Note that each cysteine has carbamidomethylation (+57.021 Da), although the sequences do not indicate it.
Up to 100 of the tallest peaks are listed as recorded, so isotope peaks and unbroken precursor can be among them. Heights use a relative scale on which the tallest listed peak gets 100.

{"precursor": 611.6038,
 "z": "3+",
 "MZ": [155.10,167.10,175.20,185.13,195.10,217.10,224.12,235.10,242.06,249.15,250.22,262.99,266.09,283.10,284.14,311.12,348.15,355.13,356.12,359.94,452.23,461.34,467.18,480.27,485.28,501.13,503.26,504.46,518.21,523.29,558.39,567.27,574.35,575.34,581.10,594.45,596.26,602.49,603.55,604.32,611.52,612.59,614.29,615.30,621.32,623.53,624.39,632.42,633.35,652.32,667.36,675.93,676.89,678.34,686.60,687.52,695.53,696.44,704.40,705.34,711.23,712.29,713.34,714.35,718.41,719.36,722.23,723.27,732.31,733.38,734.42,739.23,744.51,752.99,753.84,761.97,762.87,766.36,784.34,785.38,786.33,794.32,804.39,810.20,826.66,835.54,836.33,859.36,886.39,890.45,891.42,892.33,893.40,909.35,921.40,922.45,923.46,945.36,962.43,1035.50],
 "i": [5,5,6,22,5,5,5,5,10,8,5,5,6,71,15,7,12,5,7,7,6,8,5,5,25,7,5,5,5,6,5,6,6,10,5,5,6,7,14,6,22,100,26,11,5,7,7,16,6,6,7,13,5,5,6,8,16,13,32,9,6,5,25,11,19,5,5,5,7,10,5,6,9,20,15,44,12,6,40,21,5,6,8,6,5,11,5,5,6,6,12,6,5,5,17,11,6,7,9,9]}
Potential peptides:
1. YFDGSGGNNHAVEHYR[Label:13C(6)15N(4)] [very high, 99%]
PTMs: a heavy SILAC label on R16
Chemical formula: C73[13C]6H107N21[15N]4O26
Calculated mass: 1831.7902 Da
From protein: Ubiquitin carboxyl-terminal hydrolase 5 (USP5, P45974)
Protein positions: 223-238
Organism: Homo sapiens
Residues whose order the peaks leave open: none
Fragment ions: 167.10 y1-H2O, 185.13 y1, 283.10 a2, 311.12 b2, 348.15 y2, 461.34 y7++, 467.18 y3-H2O, 485.28 y3, 518.21 y8++, 575.34 y9++, 596.26 y4-H2O, 614.29 y4, 615.30 y4 13C, 632.42 y11++, 675.93 y12++, 704.40 y13++, 713.34 y5, 714.35 y5 13C, 761.97 y14++, 766.36 y6-H2O, 784.34 y6, 785.38 y6 13C, 835.54 y15++, 921.40 y7, 922.45 y7 13C, 1035.50 y8

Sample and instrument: Sample origin: Homo sapiens. Instrument | Orbitrap Fusion. MS2 resolution: low (0.5 m/z tolerance).